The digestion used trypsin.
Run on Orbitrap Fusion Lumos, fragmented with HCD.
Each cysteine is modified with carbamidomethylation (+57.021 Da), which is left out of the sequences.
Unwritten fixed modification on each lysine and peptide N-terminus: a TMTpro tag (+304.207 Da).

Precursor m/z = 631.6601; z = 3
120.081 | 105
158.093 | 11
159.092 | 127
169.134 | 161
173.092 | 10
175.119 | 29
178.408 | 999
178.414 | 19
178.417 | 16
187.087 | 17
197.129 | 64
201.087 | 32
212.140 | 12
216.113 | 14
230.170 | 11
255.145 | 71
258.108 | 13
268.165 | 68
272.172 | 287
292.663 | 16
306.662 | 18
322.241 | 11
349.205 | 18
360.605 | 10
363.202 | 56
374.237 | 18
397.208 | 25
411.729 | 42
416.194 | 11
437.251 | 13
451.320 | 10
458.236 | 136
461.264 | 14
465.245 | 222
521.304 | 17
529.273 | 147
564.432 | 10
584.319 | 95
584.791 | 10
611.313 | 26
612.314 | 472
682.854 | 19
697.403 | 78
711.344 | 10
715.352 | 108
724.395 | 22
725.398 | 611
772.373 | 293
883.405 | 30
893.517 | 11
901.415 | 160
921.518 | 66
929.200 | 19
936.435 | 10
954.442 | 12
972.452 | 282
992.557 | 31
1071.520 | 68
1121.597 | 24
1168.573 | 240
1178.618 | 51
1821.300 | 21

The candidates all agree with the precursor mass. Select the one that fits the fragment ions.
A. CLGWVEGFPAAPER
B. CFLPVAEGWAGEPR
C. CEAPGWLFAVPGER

Option B. Matched ions (b and y): 2 for A, 18 for B and 3 for C.

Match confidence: near certain
Annotated peaks: F immonium at 120.081, y1-NH3 at 158.093, W immonium at 159.092, int. PV-CO at 169.134, int. AE-CO at 173.092, y1 at 175.119, int. PV at 197.129, int. AE at 201.087, y2-NH3 at 255.145, int. AEG at 258.108, int. PVA at 268.165, y2 at 272.172, int. PVAE at 397.208, a1 at 437.251, y4 at 458.236, b1 at 465.245, y5 at 529.273, a2 at 584.319, y11²⁺ at 584.791, b2 at 612.314, a3 at 697.403, y6 at 715.352, b3 at 725.398, y7 at 772.373, y8-H2O at 883.405, y8 at 901.415, b5 at 921.518, y9-H2O at 954.442, y9 at 972.452, b6 at 992.557, y10 at 1071.520, b7 at 1121.597, y11 at 1168.573, b8 at 1178.618